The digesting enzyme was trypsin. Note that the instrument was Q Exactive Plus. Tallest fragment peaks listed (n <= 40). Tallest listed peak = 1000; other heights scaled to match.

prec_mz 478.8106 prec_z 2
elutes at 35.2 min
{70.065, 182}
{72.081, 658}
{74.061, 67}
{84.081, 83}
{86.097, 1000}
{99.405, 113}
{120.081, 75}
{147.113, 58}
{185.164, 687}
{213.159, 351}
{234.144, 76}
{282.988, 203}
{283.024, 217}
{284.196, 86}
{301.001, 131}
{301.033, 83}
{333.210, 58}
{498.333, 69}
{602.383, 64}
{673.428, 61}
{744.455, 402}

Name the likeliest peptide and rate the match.
1. VLAAVGLVSK (confidence 99%)

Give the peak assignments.
86.097 [L/I immonium], 185.164 [a2], 72.081 [V immonium], 744.455 [y8], 213.159 [b2], 284.196 [b3], 84.081 [K-NH3 immonium], 234.144 [y2], 602.383 [y6], 673.428 [y7], 333.210 [y3], 147.113 [y1]

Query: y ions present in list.
y1, y2, y3, y6, y7 and y8.

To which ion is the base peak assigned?
That's L/I immonium at m/z 86.097, in other words the immonium ion of leucine or isoleucine.

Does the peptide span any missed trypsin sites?
No.